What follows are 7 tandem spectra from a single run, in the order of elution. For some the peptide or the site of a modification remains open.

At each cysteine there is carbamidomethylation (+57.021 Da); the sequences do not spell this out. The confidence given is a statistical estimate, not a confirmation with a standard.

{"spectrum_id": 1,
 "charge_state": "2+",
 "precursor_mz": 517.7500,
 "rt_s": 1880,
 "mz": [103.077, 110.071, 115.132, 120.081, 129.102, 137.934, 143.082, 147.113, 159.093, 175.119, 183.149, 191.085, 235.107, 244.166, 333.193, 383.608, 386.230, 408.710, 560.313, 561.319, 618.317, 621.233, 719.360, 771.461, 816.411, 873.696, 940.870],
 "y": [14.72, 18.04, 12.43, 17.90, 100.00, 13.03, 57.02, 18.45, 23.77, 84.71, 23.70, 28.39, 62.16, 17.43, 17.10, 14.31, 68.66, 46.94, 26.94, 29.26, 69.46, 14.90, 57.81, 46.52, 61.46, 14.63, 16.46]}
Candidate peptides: unidentified

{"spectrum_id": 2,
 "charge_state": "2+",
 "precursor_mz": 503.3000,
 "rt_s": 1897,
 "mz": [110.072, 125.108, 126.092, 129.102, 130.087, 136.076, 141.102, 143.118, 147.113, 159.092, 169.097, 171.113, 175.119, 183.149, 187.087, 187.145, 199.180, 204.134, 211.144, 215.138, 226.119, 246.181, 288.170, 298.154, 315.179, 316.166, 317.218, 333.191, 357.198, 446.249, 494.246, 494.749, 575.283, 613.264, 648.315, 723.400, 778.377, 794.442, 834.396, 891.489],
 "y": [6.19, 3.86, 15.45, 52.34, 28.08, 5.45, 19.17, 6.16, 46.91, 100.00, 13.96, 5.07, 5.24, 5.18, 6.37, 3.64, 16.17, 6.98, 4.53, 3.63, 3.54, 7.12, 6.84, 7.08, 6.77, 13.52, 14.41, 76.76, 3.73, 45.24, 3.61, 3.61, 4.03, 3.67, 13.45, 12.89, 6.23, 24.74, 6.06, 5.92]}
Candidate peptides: no peptide assigned

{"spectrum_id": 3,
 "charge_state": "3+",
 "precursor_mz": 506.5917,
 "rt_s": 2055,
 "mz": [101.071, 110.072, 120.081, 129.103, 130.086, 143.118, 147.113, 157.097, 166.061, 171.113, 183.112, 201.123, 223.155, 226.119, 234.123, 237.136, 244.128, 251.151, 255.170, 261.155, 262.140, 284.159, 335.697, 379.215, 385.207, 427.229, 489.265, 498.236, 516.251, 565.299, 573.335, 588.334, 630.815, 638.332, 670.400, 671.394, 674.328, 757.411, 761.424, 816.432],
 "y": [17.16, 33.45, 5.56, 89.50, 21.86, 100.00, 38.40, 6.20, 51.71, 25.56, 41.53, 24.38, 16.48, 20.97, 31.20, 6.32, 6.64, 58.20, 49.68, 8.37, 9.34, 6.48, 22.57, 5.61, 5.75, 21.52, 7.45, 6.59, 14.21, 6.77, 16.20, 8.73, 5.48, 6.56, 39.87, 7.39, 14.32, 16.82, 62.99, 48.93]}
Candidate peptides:
1) GLSSDNKPMVNLDK (prob. 0.95)
Peaks accounted for: 129.103 (y1-H2O+) | 130.086 (y1-NH3+) | 143.118 (a2+) | 147.113 (y1+) | 171.113 (b2+) | 244.128 (y2-H2O+) | 262.140 (y2+) | 489.265 (y4+) | 588.334 (y5+) | 630.815 (y11++) | 674.328 (y12++) | 816.432 (y7+)

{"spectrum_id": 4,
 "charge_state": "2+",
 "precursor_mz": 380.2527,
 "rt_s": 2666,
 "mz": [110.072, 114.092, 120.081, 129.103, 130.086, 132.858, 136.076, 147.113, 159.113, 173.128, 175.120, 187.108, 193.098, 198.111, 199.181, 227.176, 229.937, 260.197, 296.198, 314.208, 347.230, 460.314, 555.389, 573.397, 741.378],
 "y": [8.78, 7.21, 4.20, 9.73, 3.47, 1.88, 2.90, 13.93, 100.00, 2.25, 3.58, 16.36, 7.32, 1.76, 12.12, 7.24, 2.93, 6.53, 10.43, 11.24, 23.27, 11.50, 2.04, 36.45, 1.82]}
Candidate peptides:
1) SVLISLK (prob. 0.90)
Peaks accounted for: 129.103 (y1-H2O+) | 130.086 (y1-NH3+) | 147.113 (y1+) | 159.113 (a2+) | 187.108 (b2+) | 199.181 (int LI-CO) | 227.176 (int LI) | 260.197 (y2+) | 296.198 (int LIS-H2O) | 314.208 (int LIS) | 347.230 (y3+) | 460.314 (y4+) | 555.389 (y5-H2O+) | 573.397 (y5+)

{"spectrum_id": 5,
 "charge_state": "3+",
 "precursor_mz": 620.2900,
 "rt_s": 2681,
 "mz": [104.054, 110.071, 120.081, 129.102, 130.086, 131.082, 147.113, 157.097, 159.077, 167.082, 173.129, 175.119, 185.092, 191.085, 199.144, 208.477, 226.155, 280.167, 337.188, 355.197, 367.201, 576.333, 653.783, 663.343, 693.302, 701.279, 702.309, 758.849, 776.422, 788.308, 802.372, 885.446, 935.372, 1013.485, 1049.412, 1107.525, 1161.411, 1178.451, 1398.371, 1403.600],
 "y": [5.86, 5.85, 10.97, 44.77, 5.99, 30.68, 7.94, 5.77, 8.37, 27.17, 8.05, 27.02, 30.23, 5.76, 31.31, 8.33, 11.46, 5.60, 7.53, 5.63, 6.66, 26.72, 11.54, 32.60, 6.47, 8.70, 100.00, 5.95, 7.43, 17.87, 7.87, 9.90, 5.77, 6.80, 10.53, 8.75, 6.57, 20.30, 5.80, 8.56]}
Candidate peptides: unassigned

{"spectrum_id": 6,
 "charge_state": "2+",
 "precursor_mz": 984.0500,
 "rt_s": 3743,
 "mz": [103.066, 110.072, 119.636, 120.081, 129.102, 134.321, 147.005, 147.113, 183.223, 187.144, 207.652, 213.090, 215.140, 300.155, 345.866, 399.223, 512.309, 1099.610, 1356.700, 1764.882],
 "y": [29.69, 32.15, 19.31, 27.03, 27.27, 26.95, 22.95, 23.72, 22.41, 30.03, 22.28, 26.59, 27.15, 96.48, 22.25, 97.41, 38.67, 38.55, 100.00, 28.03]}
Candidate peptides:
1) ADLVIVGAEGVVENGGIINK (prob. 0.90)
Peaks accounted for: 129.102 (y1-H2O+) | 147.113 (y1+) | 300.155 (b3+) | 399.223 (b4+) | 512.309 (b5+) | 1099.610 (y11+) | 1356.700 (y14+)

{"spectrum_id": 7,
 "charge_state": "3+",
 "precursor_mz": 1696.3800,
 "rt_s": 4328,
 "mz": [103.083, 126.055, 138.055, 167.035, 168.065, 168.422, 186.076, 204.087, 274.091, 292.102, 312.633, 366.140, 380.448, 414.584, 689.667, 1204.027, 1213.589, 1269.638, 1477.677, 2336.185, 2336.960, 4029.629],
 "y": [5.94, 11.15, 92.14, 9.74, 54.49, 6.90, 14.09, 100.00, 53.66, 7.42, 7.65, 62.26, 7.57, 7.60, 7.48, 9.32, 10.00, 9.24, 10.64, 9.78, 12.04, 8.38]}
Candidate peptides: none found

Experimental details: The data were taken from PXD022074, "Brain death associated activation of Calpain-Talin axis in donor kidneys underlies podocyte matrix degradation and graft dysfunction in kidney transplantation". The sample analysed here came from Homo sapiens. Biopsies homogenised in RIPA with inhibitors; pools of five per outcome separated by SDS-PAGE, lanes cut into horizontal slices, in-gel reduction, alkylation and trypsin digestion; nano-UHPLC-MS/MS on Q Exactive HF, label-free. Recorded for this sample: run type: fraction series; material: kidney cortex biopsy, pooled; fraction: gel slice 17. The protease here was trypsin. The spectra were recorded on Q Exactive HF.